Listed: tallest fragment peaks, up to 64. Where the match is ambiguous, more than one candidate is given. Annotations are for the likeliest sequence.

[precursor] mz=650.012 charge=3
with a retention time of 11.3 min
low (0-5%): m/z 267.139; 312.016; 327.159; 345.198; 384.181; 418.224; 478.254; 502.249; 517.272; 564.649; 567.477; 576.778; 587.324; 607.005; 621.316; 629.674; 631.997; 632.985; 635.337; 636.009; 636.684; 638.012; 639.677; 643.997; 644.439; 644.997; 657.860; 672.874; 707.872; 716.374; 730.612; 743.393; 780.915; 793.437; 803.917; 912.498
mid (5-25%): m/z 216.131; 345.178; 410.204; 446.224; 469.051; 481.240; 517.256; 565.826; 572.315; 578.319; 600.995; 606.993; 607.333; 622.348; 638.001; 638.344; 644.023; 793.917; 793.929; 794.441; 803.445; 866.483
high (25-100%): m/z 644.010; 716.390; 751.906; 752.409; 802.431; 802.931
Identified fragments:
ion	m/z
y15(2+) 13C	802.931
y15(2+)	802.431
precursor-18(3+)	644.010
y14(2+) 13C	752.409
y13(2+)	716.390
y14(2+)	751.906
b4	446.224
y11(2+)	622.348
y16(2+)	866.483
b5	517.256
b3	345.178
y15-17(2+)	793.917
y13-17(2+)	707.872
y14-17(2+)	743.393
y8-17	912.498
y12(2+)	672.874
Match: [Acetyl]-SSKTASTNSIAQARRTVQ, probability 0.90
Modified residues: acetylation on the N-terminus; Molecular formula: C78H138N28O30; Theoretical neutral mass: 1947.0134 Da; Cleavages seen: 6 of 17; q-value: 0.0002; From protein: Guanine nucleotide-binding protein G(I)/G(S)/G(O) subunit gamma-12 (Gng12, Q9DAS9); Organism: Mus musculus

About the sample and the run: Species: Mus musculus. Recorded for this sample: material: cerebellum; extract: endogenous peptide extract. No enzymatic digestion preceded the measurement of these peptides. The spectra were recorded on timsTOF HT.